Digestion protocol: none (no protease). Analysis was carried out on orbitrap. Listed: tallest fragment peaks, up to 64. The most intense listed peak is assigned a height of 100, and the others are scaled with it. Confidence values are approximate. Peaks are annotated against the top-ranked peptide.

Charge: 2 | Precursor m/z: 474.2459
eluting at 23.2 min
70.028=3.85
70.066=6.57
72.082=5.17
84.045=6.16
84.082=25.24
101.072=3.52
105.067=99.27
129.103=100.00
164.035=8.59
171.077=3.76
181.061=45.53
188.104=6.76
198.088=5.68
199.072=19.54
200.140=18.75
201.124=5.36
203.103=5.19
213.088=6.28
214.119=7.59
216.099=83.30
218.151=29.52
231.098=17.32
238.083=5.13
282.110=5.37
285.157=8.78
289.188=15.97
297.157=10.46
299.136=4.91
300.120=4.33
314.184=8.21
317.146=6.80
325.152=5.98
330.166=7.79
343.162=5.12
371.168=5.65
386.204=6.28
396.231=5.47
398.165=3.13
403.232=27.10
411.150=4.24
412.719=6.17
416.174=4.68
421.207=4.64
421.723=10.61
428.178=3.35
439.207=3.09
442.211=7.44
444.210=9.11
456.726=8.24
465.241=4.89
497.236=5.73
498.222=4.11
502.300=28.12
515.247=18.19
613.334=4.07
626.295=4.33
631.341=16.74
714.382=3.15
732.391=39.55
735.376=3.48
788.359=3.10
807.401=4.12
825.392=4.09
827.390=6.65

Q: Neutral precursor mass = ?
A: M = (m/z − 1.00728) × 2 = 946.477 Da.

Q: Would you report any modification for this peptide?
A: Nope.

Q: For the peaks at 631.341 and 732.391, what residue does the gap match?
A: The residue matching the gap of 101.050 is threonine (T), residue mass 101.048.

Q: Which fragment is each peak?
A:
y2 +KA: 218.151
y3 +A: 289.188
y4 +N: 403.232
y5 +V: 502.300
y6 +E: 631.341
y7 +T: 732.391
b2 +SQ: 216.099
b3 +T: 317.146
y2-H2O: 200.140
y2-NH3: 201.124
y4-NH3: 386.204
y6-H2O: 613.334
y7-H2O: 714.382
y8-H2O++: 421.723
b2-H2O: 198.088
b2-NH3: 199.072
b3-H2O: 299.136
b3-NH3: 300.120
b4-H2O: 428.178
b8-NH3++: 421.207
a2: 188.104
parent-H2O++: 465.241
internal VNA: 285.157
internal NAK: 314.184
internal EVN-H2O: 325.152
internal TEV: 330.166
internal EVN: 343.162
internal TEVN: 444.210
imm(V): 72.082
imm(E-H2O): 84.045
imm(K-NH3): 84.082
imm(Q): 101.072

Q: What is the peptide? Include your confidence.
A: SQTEVNAKA
Confidence: 0.99

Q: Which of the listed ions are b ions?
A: b2 and b3.